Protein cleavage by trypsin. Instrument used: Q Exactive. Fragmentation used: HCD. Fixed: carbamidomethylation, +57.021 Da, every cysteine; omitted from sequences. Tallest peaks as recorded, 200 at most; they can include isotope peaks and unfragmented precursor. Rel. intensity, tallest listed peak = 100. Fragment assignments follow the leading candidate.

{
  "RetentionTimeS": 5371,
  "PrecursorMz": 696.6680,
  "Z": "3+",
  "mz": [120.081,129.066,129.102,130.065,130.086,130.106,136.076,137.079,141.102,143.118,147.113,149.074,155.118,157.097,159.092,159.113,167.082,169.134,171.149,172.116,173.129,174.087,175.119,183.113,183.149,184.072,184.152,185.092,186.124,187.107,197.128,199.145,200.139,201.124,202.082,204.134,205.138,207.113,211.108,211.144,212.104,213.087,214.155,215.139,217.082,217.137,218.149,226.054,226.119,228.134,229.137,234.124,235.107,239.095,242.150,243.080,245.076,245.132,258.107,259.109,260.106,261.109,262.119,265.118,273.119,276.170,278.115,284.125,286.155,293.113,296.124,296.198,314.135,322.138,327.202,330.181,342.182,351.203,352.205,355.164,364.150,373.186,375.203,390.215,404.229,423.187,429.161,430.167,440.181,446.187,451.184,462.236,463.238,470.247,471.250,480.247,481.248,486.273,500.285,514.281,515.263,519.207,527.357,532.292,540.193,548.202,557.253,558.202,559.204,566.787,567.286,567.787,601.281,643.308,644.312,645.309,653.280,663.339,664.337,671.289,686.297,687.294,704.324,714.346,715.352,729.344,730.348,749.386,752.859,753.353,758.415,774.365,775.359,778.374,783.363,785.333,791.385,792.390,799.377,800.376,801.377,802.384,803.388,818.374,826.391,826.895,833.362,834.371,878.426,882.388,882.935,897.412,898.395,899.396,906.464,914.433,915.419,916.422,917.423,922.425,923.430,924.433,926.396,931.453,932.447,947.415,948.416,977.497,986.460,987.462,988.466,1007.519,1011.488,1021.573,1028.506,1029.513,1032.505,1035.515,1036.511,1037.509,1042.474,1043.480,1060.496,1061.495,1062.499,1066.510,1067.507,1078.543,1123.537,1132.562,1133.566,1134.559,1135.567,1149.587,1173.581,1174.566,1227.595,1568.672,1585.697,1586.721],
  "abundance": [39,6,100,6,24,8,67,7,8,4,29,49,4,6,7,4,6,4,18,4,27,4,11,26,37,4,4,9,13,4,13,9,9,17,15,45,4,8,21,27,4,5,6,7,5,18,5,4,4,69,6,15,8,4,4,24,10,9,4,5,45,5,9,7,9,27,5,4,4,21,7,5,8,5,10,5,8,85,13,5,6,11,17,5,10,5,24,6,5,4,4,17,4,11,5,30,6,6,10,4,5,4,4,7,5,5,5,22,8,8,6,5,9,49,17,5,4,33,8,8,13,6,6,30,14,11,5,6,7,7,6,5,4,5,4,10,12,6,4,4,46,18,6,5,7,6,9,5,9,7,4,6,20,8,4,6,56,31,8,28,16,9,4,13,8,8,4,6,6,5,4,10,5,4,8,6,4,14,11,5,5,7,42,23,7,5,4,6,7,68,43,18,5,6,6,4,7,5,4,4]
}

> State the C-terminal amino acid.
It is lysine (K).

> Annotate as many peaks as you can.
y1 +K at 147.113, y2 +G at 204.134, y3 +F at 351.203, y4 +E at 480.247, y5 +Y at 643.308, y6 +A at 714.346, y7 +S at 801.377, y8 +N at 915.419, y9 +L at 1028.506, y14 at 1585.697, b2 +IN at 228.134, b3 +F at 375.203, b8 at 931.453, b9 +E at 1060.496, b10 +L at 1173.581, y1-H2O at 129.102, y1-NH3 at 130.086, y2-H2O at 186.124, y2-NH3 at 187.107, y4-H2O at 462.236, y7-H2O at 783.363, y8-H2O at 897.412, y8-NH3 at 898.395, y9-NH3 at 1011.488, y14-NH3 at 1568.672, y16-NH3^2+ at 922.425, b2-NH3 at 211.108, b4-NH3 at 486.273, b8-NH3 at 914.433, a2 at 200.139, a9 at 1032.505, int. PS-CO at 157.097, int. PS-H2O at 167.082, int. NS-CO at 174.087, int. NS-H2O at 184.072, int. PS at 185.092, int. NS at 202.082, int. AY-CO at 207.113, int. SE at 217.082, int. NF-CO at 234.124, int. AY at 235.107, int. ED at 245.076, int. NF at 262.119, int. YE-CO at 265.118, int. NSA at 273.119, int. FK at 276.170, int. YE at 293.113, int. PSE-H2O at 296.124, int. PSE at 314.135, int. SAY at 322.138, int. AYE at 364.150, int. NFK at 390.215, int. PSED at 429.161, int. YEF at 440.181, int. SAYE at 451.184, int. PSEDE at 558.202, int. PSEDEL at 671.289, Imm-F at 120.081, Imm-Y at 136.076, y1-H2O 13C at 130.106, Imm-Y 13C at 137.079, y2 13C at 205.138, b2 13C at 229.137, y3 13C at 352.205, int. PSED 13C at 430.167, y4-H2O 13C at 463.238, y4 13C at 481.248, int. PSEDE 13C at 559.204, y5 13C at 644.312, y5 13C2 at 645.309, y6 13C at 715.352, y7 13C at 802.384, y7 13C2 at 803.388, y8-NH3 13C at 899.396, y8 13C at 916.422, y8 13C2 at 917.423, y9 13C at 1029.513, b9 13C at 1061.495, b9 13C2 at 1062.499

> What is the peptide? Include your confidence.
INFKPSEDELNSAYEFGK [secure]

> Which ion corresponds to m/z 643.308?
Peak m/z 643.308 -> y5: the last 5 residues (YEFGK), charge 1+.